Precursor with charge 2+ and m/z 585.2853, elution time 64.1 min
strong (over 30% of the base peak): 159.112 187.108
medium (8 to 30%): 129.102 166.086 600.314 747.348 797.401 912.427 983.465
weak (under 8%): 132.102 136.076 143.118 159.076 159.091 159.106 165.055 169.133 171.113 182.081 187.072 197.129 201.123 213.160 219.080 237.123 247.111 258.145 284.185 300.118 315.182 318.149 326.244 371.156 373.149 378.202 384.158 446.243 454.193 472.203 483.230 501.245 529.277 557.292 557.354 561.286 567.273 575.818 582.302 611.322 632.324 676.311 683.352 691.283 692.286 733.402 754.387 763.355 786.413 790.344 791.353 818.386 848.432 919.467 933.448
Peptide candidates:
1. SVADWKVM(ox)AF - 99%
Modifications: oxidation on M8
Formula: C54H80N12O15S
Calculated monoisotopic mass: 1168.5587 Da
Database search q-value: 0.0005
Taxon: Homo sapiens
Residues whose order the peaks leave open: S1-V2
Labelled peaks: a2 at 159.112, b2 at 187.108, y8 at 983.465, y6 at 797.401, y1 at 166.086, y7 at 912.427, y8-CH4SO at 919.467, y5 at 611.322, y2 at 237.123, imm(W) at 159.091, b3 at 258.145, int WK at 315.182, int ADWK at 501.245, y6-CH4SO at 733.402, y4 at 483.230, int VM(ox) at 247.111, int DWKV at 529.277, b8 at 933.448, int ADW at 373.149, int AD at 187.072, y7-CH4SO at 848.432, y3 at 384.158, b7 at 786.413, int KVM(ox)A at 446.243, int VM(ox)A at 318.149, int VA at 171.113, int WKVM(ox) at 561.286, int VA-CO at 143.118, int M(ox)A at 219.080, int AD-CO at 159.076

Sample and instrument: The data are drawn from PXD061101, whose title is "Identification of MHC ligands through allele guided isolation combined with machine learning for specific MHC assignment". Species sampled: Homo sapiens. Experimental condition: strain: LP-1; material: cell line MHC class I immunopeptides; extract: 35% acetonitrile C18 elution. The workflow contained no protease digestion step. Precursors were fragmented using HCD; instrument: Q Exactive.